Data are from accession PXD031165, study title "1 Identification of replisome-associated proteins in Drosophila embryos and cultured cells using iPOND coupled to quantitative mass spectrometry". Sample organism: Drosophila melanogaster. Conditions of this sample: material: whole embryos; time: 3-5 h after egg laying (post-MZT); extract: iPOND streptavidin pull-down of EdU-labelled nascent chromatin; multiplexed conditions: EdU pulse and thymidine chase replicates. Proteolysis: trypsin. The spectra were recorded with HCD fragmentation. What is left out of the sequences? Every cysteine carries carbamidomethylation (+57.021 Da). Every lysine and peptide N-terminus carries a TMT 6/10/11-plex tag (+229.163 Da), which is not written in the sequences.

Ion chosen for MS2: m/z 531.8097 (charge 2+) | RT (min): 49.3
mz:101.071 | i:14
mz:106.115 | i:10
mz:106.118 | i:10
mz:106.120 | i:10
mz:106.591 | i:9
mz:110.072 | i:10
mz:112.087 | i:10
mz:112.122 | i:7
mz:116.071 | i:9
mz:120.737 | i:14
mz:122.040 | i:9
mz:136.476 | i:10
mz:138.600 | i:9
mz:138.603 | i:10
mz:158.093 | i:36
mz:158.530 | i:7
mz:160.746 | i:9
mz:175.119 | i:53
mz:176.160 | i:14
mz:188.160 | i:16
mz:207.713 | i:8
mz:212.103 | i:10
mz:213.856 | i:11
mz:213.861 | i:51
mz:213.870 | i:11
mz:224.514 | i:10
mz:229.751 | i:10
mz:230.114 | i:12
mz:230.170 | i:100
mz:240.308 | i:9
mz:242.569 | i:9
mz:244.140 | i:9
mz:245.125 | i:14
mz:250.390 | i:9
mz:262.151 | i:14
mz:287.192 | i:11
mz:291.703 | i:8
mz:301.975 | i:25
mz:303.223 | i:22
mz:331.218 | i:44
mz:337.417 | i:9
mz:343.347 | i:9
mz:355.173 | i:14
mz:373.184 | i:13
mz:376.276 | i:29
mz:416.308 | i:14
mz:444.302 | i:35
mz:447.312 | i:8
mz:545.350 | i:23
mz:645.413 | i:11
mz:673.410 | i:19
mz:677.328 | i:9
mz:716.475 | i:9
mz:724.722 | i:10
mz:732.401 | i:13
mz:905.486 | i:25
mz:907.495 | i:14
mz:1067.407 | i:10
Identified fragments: {"whole tag": 230.170, "y1": 175.119, "b1": 331.218, "y1-NH3": 158.093, "b2": 444.302, "b3": 545.350, "a1": 303.223, "b4": 673.410, "imm(Q)": 101.071, "y2-NH3": 245.125, "a2": 416.308, "y2": 262.151, "y3-NH3": 373.184, "y6": 732.401, "a4": 645.413, "imm(R-NH3)": 112.087, "y2-H2O": 244.140}
Proposed sequence: TITQQSR [almost certain, 98%]
Modifications: only the fixed ones | Chemical formula: C41[13C]4H80N13[15N]O15 | Calculated mass: 1061.6032 Da | Mass error: +1.5 ppm | Explained intensity: 47% | Bonds covered: 6 of 6 | Precursor neutral mass: 1061.605 Da | Order taken from the database: none